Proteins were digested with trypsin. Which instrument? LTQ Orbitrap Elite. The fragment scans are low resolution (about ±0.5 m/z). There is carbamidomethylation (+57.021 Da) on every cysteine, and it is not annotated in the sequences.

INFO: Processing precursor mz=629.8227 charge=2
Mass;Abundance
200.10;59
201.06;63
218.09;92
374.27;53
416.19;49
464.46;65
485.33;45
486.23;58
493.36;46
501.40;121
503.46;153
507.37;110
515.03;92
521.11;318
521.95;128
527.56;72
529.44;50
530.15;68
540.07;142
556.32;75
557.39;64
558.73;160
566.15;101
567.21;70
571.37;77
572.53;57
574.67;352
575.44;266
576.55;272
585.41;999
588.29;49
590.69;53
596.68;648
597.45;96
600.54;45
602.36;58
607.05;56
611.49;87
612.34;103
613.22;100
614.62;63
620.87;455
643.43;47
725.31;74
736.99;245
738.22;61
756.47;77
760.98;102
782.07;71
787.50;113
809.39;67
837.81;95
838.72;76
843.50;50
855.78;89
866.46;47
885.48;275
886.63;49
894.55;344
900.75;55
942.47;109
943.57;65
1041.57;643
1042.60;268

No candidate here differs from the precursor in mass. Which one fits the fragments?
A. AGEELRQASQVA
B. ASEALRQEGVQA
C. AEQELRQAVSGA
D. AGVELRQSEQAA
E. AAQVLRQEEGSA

The peptide is ASEALRQEGVQA (B). Matched ions (b and y): 5 for A, 12 for B, 6 for C, 3 for D and 2 for E.

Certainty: 99%
Annotated peaks: 200.10 y2-H2O, 201.06 y2-NH3, 218.09 y2, 374.27 y4, 485.33 y5-H2O, 503.46 y5, 585.41 b11^2 or y11-H2O^2, 620.87 parent-H2O^2, 756.47 b7, 787.50 y7, 885.48 b8, 886.63 b8+i, 942.47 b9, 943.57 b9+i, 1041.57 b10, 1042.60 b10+i